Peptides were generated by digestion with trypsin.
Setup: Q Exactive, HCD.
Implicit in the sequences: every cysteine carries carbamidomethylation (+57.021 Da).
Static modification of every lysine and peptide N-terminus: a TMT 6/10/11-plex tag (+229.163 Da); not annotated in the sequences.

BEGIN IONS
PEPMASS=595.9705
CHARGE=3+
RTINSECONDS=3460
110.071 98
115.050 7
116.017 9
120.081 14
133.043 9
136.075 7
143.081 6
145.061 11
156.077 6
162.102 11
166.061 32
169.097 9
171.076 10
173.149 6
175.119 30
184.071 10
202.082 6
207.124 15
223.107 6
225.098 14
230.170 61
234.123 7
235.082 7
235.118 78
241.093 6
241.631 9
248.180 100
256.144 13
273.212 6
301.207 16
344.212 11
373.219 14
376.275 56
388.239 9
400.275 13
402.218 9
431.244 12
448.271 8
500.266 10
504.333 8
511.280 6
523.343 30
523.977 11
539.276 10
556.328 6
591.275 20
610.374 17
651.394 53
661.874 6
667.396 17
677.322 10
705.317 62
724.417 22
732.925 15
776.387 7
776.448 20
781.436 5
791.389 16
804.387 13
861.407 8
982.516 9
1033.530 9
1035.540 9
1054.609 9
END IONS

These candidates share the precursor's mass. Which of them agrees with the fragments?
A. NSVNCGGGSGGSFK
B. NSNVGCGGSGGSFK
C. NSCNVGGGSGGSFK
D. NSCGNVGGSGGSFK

C = NSCNVGGGSGGSFK. The b and y ions that match come to 10 for A, 8 for B, 12 for C and 9 for D.

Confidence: 0.99
Labelled peaks:
- immonium F, 120.08
- immonium C(cam), 133.04
- int(GGS-H2O), 184.07
- int(GGS), 202.08
- whole tag, 230.17
- b1, 344.21
- y1, 376.28
- b2, 431.24
- y2, 523.34
- b3, 591.28
- y3, 610.37
- y4, 667.40
- a4, 677.32
- b4, 705.32
- y5, 724.42
- a5, 776.39
- b5, 804.39
- b6, 861.41
- y9, 982.52